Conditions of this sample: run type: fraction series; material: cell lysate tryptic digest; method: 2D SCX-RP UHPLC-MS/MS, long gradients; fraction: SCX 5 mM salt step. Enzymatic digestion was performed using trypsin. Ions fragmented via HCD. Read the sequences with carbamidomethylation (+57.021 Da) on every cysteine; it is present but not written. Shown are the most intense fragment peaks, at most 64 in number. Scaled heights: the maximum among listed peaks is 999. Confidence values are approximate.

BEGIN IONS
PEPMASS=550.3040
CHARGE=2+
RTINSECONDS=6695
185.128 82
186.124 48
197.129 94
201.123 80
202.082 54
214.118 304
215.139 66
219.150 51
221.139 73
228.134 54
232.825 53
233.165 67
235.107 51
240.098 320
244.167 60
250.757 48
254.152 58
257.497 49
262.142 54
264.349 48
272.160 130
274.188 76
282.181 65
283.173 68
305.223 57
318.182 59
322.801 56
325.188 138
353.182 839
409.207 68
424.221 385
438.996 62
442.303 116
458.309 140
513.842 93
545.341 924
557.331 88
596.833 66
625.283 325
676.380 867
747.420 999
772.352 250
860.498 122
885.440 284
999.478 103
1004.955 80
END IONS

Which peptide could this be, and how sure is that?
(-17.03)-QQIAMSAIVR
Probability: 0.99

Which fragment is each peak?
* 185.128 = internal IA
* 240.098 = b2
* 254.152 = internal SAI-H2O
* 272.160 = internal SAI
* 274.188 = y2
* 325.188 = a3
* 353.182 = b3
* 424.221 = b4
* 458.309 = y4
* 545.341 = y5
* 676.380 = y6
* 747.420 = y7
* 860.498 = y8

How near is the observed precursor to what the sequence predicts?
The theoretical value, m/z 550.3001, yields a relative error of +7.2 ppm.

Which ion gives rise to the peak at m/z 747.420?
m/z 747.420 represents y7, namely the last 7 residues (AMSAIVR), charge 1+.